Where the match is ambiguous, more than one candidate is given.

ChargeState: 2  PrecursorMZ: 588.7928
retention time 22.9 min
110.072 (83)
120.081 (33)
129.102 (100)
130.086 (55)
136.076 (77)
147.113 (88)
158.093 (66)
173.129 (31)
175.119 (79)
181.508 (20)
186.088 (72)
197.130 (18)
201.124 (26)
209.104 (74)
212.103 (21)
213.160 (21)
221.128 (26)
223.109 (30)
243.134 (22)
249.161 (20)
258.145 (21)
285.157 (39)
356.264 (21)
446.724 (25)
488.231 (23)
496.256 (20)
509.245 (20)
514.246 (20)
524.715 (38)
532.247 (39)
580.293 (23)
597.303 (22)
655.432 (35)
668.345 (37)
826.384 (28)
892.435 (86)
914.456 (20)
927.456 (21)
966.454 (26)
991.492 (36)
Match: NAVSHAYTWK
How sure: 0.99
Formula: C54H77N15O15
Calculated monoisotopic mass: 1175.5724 Da
Share of listed intensity explained: 62%
Order not shown by the fragments: N1-A2, S4-H5, Y7-W9
Ion assignments: 129.10: y1-H2O, 147.11: y1, 892.44: y7, 110.07: imm. H, 136.08: imm. Y, 209.10: internal HA, 186.09: b2, 158.09: a2, 130.09: y1-NH3, 285.16: b3, 668.35: y5, 991.49: y8, 826.38: b8-H2O, 446.72: y7(2+), 580.29: b6, 597.30: y4, 258.15: internal AVS, 509.25: b5, 496.26: y8(2+)

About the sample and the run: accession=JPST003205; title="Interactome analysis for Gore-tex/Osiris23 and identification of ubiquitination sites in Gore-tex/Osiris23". Source species: Drosophila melanogaster. Recorded for this sample: strain: Schneider 2 (S2) cells; material: cultured cells; medium: Sf-900II serum-free medium. Protease for the digest: trypsin.